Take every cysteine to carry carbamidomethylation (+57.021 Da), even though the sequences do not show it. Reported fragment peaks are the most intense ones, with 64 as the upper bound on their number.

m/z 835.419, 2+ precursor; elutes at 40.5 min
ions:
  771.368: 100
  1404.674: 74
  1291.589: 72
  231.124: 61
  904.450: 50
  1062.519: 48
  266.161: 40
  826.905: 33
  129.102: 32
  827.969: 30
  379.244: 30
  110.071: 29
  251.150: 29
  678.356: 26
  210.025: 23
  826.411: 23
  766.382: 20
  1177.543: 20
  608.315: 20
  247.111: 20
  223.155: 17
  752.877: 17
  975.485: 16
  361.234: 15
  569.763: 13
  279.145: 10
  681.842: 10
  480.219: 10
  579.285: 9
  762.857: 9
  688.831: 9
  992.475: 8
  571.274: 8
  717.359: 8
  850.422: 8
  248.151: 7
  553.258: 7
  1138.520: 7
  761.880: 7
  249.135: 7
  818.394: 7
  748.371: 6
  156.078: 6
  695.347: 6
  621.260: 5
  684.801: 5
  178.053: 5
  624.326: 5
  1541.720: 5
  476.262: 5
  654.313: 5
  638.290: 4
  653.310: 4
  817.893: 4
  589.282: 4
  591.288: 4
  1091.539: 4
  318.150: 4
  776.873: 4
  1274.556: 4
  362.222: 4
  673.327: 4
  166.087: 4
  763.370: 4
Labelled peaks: 110.071 -> imm. H; 166.087 -> y1; 223.155 -> internal HI-28; 248.151 -> b2-18; 249.135 -> b2-17; 251.150 -> internal HI; 266.161 -> b2; 361.234 -> b3-18; 362.222 -> b3-17; 379.244 -> b3; 476.262 -> b4-17; 480.219 -> internal HIND; 579.285 -> y5; 589.282 -> y11^2+; 591.288 -> b5-17; 608.315 -> b5; 624.326 -> b11^2+; 673.327 -> b12-17^2+; 678.356 -> y6; 681.842 -> b12^2+; 695.347 -> b6; 717.359 -> b13^2+; 748.371 -> b7-18; 752.877 -> b14^2+; 762.857 -> y14-17^2+; 766.382 -> b7; 771.368 -> y14^2+; 826.411 -> precursor-18^2+; 826.905 -> precursor-17^2+; 904.450 -> y8; 975.485 -> y9; 992.475 -> b9; 1062.519 -> y10; 1091.539 -> b10; 1177.543 -> y11; 1274.556 -> y12-17; 1291.589 -> y12; 1404.674 -> y13; 1541.720 -> y14
Putative IDs: {"KHINDSAPEVRDAAF": "very high, 99%"}
Modifications: none
Monoisotopic mass: 1668.8220 Da
Backbone bonds with an ion: 13 of 14
Taxon: Homo sapiens
Neutral mass: 1668.823 Da
Order not shown by the fragments: P8-E9

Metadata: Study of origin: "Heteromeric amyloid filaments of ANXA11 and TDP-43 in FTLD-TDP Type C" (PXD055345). The analysed material came from Homo sapiens. Conditions of this sample: material: prefrontal cortex, sarkosyl-insoluble filament extract; clinical group: FTLD-TDP type C; extract: sarkosyl-insoluble, chymotrypsin digest; fraction: 1. Protease: chymotrypsin. Measured on Q Exactive Plus (HCD).